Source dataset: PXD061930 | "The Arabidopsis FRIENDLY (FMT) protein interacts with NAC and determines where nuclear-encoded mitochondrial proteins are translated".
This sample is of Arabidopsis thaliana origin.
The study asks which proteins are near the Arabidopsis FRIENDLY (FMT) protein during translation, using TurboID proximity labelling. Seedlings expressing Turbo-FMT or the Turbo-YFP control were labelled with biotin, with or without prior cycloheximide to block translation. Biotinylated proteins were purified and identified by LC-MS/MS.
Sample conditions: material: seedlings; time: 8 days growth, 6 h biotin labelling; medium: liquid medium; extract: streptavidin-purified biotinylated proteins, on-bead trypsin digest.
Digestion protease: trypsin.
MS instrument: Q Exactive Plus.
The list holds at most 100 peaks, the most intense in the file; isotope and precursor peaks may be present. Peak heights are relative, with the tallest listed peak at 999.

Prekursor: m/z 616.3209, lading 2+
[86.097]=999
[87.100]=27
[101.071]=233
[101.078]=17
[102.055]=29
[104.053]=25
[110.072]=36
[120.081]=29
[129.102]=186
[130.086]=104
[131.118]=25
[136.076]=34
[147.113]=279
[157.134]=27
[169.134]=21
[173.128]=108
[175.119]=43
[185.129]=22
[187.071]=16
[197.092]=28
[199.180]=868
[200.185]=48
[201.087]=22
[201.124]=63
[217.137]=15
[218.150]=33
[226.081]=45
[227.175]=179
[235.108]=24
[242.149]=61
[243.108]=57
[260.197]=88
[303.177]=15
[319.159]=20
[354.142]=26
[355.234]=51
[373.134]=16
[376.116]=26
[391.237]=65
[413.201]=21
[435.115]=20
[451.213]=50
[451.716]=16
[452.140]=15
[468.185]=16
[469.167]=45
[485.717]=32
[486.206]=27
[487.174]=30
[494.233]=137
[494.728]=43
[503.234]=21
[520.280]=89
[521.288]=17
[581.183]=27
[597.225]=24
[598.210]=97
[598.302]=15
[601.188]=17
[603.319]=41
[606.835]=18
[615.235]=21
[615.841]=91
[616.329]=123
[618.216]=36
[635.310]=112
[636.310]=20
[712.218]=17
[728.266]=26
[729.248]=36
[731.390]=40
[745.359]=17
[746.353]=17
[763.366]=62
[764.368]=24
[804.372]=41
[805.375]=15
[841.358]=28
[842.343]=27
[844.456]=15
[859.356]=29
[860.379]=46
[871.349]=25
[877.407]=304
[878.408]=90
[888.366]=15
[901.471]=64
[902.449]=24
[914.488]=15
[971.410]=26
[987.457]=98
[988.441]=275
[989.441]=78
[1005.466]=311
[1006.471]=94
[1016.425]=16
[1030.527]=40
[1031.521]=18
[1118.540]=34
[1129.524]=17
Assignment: LIQNQDEMIK [0.80] / LIQNQDEMLK [0.20]
Mass alone cannot separate the I and L versions.
Peak assignments, taking the likeliest candidate: 147.113 = y1, 260.197 = y2, 391.237 = y3, 520.280 = y4, 635.310 = y5, 763.366 = y6, 877.407 = y7, 1005.466 = y8, 503.234 = y8^2+, 227.175 = b2, 355.234 = b3, 129.102 = y1-H2O, 130.086 = y1-NH3, 745.359 = y6-H2O, 860.379 = y7-NH3, 987.457 = y8-H2O, 988.441 = y8-NH3, 494.233 = y8-H2O^2+, 494.728 = y8-NH3^2+, 199.180 = a2, 242.149 = int IQ, 243.108 = int QN, 373.134 = int QDE, 376.116 = int DEM, 86.097 = imm L/I, 101.071 = imm Q, 102.055 = imm E, 104.053 = imm M, 87.100 = imm L/I isotope, 200.185 = a2 isotope, 521.288 = y4 isotope, 636.310 = y5 isotope, 764.368 = y6 isotope, 878.408 = y7 isotope, 989.441 = y8-NH3 isotope, 1006.471 = y8 isotope